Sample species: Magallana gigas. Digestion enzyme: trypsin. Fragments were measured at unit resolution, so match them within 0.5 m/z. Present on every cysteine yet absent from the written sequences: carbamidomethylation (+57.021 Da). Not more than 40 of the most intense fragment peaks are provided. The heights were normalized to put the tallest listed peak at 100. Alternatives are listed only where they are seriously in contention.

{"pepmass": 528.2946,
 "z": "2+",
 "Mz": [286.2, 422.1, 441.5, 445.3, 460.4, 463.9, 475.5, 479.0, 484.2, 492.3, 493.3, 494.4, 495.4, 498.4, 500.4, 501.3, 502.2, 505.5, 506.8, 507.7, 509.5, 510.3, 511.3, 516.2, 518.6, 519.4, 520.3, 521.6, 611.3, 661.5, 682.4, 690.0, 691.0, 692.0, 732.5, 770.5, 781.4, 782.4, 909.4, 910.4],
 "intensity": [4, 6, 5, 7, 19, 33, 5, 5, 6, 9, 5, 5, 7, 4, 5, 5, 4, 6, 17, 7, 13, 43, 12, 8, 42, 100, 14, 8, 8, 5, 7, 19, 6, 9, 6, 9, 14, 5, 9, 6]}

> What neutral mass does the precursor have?
Subtract 1.00728 from the m/z and multiply the result by 2: 1054.575 Da.

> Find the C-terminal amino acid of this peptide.
Lysine, K.

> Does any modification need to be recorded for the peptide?
No.

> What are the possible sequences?
ERPVEAVQK
Probability: 99%

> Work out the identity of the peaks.
286.2 b2, 445.3 y4, 463.9 y8 2+, 519.4 parent-H2O 2+, 611.3 b5, 682.4 b6, 770.5 y7, 781.4 b7, 782.4 b7 isotope, 909.4 b8, 910.4 b8 isotope

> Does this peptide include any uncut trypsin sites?
None.

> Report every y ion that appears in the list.
y4, y7 and y8.

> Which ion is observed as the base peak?
The annotation at m/z 519.4 is parent-H2O 2+, which stands for the whole peptide after loss of water.

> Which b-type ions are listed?
b2, b5, b6, b7 and b8.